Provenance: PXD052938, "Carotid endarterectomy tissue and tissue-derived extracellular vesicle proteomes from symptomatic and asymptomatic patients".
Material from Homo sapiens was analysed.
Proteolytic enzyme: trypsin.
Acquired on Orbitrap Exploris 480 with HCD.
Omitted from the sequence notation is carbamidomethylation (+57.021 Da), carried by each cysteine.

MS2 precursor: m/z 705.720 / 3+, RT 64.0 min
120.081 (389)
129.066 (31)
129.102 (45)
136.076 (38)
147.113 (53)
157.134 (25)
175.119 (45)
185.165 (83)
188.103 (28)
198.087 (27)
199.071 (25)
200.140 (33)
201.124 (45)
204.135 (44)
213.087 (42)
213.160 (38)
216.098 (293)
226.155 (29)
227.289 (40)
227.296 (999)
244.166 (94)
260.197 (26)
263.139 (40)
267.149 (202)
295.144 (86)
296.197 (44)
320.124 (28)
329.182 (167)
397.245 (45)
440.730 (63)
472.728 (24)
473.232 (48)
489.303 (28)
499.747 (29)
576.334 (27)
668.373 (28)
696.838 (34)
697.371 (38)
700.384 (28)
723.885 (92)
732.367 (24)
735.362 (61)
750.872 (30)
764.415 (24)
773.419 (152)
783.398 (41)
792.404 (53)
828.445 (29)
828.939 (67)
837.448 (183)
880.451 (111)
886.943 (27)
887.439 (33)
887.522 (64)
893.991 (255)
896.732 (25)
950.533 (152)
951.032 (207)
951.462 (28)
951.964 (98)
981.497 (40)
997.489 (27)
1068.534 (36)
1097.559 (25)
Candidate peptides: no reliable match